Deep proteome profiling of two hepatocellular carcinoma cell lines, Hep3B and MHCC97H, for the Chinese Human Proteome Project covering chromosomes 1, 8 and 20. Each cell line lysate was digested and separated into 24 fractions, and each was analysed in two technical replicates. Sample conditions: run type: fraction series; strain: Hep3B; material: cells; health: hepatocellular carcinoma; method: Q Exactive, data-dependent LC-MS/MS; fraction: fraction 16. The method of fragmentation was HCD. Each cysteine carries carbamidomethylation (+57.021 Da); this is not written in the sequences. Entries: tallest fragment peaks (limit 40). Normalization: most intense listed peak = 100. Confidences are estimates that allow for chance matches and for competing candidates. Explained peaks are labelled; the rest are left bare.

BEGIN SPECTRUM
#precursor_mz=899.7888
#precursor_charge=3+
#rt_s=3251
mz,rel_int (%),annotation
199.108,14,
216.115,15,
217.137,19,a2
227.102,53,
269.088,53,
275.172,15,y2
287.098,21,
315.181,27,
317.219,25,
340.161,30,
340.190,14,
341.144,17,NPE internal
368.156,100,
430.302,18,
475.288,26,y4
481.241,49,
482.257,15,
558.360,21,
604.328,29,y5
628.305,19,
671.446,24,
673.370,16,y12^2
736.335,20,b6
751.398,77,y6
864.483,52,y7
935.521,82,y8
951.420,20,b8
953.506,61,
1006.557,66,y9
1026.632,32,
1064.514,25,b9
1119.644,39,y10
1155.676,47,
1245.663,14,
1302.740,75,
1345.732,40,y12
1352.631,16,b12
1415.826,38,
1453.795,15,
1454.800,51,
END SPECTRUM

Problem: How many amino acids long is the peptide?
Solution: Peptide length = 24 residues.

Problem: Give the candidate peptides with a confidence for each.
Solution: LMSEFQSQISSNPELAAIFESIQK - 0.99

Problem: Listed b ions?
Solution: b6, b8, b9 and b12.